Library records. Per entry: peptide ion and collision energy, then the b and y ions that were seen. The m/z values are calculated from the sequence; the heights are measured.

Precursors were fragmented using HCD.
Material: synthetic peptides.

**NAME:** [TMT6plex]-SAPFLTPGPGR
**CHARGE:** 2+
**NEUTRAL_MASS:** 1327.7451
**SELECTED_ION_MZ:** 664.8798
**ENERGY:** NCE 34
Ion m/z | RelativeIntensity | ion
175.1190 | 19 | y1
232.1404 | 2 | y2
317.2022 | 69 | b1
329.1932 | 9 | y3
386.2146 | 5 | y4
388.2393 | 100 | b2
483.2674 | 51 | y5
485.2921 | 3 | b3
584.3151 | 15 | y6
632.3605 | 33 | b4
697.3992 | 11 | y7
745.4446 | 41 | b5
844.4676 | 7 | y8
846.4922 | 52 | b6
941.5203 | 70 | y9
1000.5665 | 6 | b8
1012.5574 | 18 | y10

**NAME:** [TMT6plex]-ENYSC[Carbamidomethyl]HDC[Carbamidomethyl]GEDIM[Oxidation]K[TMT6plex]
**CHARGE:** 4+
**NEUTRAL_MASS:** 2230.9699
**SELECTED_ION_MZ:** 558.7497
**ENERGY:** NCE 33
Ion m/z | RelativeIntensity | ion
262.1592 | 12 | y2++
318.7012 | 8 | y3++
376.2757 | 55 | y1
510.7240 | 2 | b6++
568.2374 | 6 | b7++
625.2621 | 3 | y13+++
648.2527 | 8 | b8++
676.7635 | 9 | b9++
741.2848 | 14 | b10++
798.7983 | 100 | b11++
855.3403 | 7 | b12++
1020.4407 | 2 | b6
1135.4675 | 2 | b7

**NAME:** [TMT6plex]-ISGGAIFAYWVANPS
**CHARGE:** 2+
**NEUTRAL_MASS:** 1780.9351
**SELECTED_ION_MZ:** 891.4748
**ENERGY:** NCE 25
Ion m/z | RelativeIntensity | ion
203.1026 | 100 | y2
317.1456 | 19 | y3
615.3663 | 4 | b5
673.3304 | 5 | y6
728.4504 | 13 | b6
875.5188 | 16 | b7
946.5559 | 38 | b8
1109.6193 | 66 | b9
1295.6986 | 14 | b10
1394.7670 | 11 | b11
1465.8041 | 10 | b12
1579.8470 | 12 | b13

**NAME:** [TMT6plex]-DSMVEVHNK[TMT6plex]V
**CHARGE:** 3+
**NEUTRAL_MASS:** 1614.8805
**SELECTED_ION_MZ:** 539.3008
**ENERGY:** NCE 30
Ion m/z | RelativeIntensity | ion
118.0863 | 10 | y1
345.1971 | 35 | b1
363.7266 | 89 | y4++
413.2608 | 49 | y5++
432.2292 | 4 | b2
475.3441 | 36 | y2
477.7821 | 3 | y6++
514.2576 | 40 | b7++
563.2697 | 30 | b3
571.2791 | 27 | b8++
589.3871 | 100 | y3
592.8366 | 3 | y8++
636.3526 | 3 | y9++
662.3381 | 27 | b4
726.4460 | 35 | y4
791.3807 | 88 | b5
825.5144 | 5 | y5
890.4491 | 51 | b6
954.5570 | 3 | y6

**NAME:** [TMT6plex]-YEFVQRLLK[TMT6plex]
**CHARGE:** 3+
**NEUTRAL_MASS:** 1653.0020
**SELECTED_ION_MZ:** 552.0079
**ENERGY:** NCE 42
Ion m/z | RelativeIntensity | ion
376.2757 | 100 | y1
393.2336 | 20 | b1
489.3598 | 66 | y2
493.3396 | 5 | y6++
522.2761 | 71 | b2
526.7900 | 22 | b6++
566.8738 | 20 | y7++
602.4438 | 50 | y3
631.3951 | 12 | y8++
639.8740 | 6 | b8++
669.3445 | 74 | b3
768.4130 | 40 | b4
896.4716 | 10 | b5

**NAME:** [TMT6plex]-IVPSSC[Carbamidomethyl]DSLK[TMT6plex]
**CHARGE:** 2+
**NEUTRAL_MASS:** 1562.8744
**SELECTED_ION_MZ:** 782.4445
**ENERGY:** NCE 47
Ion m/z | RelativeIntensity | ion
343.2543 | 100 | b1
376.2757 | 28 | y1
442.3227 | 23 | b2
489.3598 | 7 | y2
576.3918 | 16 | y3
626.4075 | 1 | b4
691.4188 | 3 | y4
851.4494 | 2 | y5
938.4814 | 2 | y6
1025.5134 | 2 | y7
1122.5663 | 3 | y8

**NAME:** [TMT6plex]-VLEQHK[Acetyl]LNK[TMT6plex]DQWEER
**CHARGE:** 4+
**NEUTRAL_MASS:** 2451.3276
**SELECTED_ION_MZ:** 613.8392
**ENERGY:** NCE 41
Ion m/z | RelativeIntensity | ion
175.1190 | 53 | y1
304.1616 | 43 | y2
329.2386 | 64 | b1
418.7450 | 14 | b5++
433.2041 | 8 | y3
442.3227 | 54 | b2
503.7978 | 14 | b6++
530.9959 | 4 | b9+++
560.3398 | 6 | b7++
569.3383 | 6 | b10+++
571.3653 | 100 | b3
610.3171 | 14 | y7++
612.0244 | 5 | b11+++
619.2834 | 13 | y4
667.3386 | 31 | y8++
699.4238 | 81 | b4
723.8806 | 71 | y9++
747.3420 | 39 | y5
808.9333 | 42 | y10++
836.4828 | 27 | b5
853.5037 | 47 | b10++
862.3690 | 13 | y6
877.4628 | 9 | y11++

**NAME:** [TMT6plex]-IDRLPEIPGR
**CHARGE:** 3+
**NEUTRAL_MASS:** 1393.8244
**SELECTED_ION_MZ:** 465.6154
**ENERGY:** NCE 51
Ion m/z | RelativeIntensity | ion
165.1002 | 3 | y3++
175.1190 | 100 | y1
232.1404 | 15 | y2
307.6948 | 46 | b3++
329.1932 | 78 | y3
343.2543 | 41 | b1
364.2368 | 3 | b4++
412.7632 | 4 | b5++
442.2773 | 43 | y4
458.2812 | 76 | b2
469.2825 | 3 | y8++
477.2845 | 9 | b6++
571.3198 | 14 | y5
614.3823 | 3 | b3
668.3726 | 26 | y6
781.4567 | 5 | y7
953.5618 | 2 | b6

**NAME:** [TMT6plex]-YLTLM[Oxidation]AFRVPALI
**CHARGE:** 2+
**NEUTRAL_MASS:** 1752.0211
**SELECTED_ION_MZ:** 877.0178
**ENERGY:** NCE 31
Ion m/z | RelativeIntensity | ion
245.1860 | 17 | y2
393.2336 | 87 | b1
413.2758 | 53 | y4
506.3176 | 67 | b2
512.3442 | 10 | y5
607.3653 | 44 | b3
621.3493 | 44 | b8++
668.4454 | 16 | y6
670.8835 | 54 | b9++
719.4099 | 8 | b10++
720.4493 | 34 | b4
754.9285 | 48 | b11++
811.4705 | 100 | b12++
815.5138 | 17 | y7
867.4847 | 18 | b5
886.5509 | 25 | y8
938.5219 | 13 | b6
1033.5863 | 14 | y9
1085.5903 | 10 | b7
1146.6704 | 13 | y10
1241.6914 | 4 | b8
1247.7180 | 17 | y11
1340.7598 | 8 | b9
1360.8021 | 13 | y12

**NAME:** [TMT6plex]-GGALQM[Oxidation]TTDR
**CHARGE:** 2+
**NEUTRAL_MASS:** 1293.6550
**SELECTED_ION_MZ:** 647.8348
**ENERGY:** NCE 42
Ion m/z | RelativeIntensity | ion
175.1190 | 100 | y1
287.1917 | 10 | b1
290.1459 | 10 | y2
344.2131 | 10 | b2
391.1936 | 23 | y3
415.2502 | 48 | b3
492.2412 | 13 | y4
528.3343 | 59 | b4
656.3929 | 47 | b5
803.4283 | 2 | b6
1120.5505 | 1 | b9